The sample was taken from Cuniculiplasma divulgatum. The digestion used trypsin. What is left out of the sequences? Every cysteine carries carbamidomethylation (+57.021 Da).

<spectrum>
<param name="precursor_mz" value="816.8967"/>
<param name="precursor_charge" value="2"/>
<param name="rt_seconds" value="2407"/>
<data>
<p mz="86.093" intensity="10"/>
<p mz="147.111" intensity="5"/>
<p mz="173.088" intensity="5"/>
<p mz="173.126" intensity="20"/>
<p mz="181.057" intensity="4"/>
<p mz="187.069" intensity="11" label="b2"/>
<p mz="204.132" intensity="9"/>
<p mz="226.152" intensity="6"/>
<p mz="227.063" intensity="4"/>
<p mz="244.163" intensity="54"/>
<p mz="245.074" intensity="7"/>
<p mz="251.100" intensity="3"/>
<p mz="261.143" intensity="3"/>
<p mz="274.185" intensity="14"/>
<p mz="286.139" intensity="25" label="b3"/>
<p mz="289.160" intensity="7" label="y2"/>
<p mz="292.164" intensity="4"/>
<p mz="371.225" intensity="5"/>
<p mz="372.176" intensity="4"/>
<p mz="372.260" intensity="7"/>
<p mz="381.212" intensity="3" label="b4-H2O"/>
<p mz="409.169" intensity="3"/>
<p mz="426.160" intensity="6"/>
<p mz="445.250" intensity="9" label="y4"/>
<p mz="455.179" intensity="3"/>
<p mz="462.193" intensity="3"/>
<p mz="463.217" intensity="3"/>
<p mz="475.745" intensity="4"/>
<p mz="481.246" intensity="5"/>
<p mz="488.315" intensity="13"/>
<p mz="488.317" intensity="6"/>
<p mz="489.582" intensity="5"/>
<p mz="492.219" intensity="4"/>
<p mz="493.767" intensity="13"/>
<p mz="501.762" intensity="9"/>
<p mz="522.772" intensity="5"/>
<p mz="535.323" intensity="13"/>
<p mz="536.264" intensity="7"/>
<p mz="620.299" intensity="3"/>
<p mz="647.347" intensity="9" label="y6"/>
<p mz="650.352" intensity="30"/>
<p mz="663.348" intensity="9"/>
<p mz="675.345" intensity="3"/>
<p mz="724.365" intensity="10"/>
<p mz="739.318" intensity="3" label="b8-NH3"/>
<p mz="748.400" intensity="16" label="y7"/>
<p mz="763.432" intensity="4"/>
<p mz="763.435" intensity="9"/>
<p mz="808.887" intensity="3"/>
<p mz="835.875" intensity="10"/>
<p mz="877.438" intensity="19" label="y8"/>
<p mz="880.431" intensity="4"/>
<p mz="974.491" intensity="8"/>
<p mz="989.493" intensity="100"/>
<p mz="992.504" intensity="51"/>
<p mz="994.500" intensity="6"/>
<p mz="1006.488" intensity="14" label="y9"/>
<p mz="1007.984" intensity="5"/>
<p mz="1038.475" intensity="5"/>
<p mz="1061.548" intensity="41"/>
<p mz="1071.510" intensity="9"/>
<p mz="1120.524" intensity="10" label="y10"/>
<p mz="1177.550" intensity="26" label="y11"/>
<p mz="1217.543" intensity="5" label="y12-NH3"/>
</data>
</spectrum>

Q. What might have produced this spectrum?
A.
#1 EGVIGGNEETTTGVNR (99%)

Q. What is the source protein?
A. Adenosylhomocysteinase (ahcY, A0A1N5SY94), residues 135 to 150.

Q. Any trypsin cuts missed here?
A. The peptide contains none.